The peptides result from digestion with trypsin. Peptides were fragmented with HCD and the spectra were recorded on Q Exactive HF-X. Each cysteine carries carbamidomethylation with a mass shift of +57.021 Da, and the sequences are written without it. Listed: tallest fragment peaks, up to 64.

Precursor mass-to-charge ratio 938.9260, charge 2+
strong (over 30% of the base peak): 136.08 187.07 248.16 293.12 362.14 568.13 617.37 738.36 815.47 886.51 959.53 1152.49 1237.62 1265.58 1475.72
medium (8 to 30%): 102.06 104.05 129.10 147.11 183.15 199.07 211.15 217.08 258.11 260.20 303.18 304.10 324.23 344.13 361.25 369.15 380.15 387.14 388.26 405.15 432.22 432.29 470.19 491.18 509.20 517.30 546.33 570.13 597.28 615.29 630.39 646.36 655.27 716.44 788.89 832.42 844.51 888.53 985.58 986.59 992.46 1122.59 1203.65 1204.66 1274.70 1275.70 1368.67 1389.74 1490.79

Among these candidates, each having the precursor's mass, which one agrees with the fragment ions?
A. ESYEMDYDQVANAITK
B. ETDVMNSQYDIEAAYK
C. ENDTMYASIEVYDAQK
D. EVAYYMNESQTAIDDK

A = ESYEMDYDQVANAITK. The number of matched b and y ions is 13 for A, 1 for B, 1 for C and 1 for D.

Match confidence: fairly confident
Explained peaks: 147.11: y1, 248.16: y2, 361.25: y3, 432.29: y4, 546.33: y5, 617.37: y6, 716.44: y7, 844.51: y8, 959.53: y9, 1122.59: y10, 1237.62: y11, 1368.67: y12, 217.08: b2, 380.15: b3, 509.20: b4, 129.10: y1-H2O, 199.07: b2-H2O, 362.14: b3-H2O, 491.18: b4-H2O, 102.06: a1, 104.05: Imm-M, 136.08: Imm-Y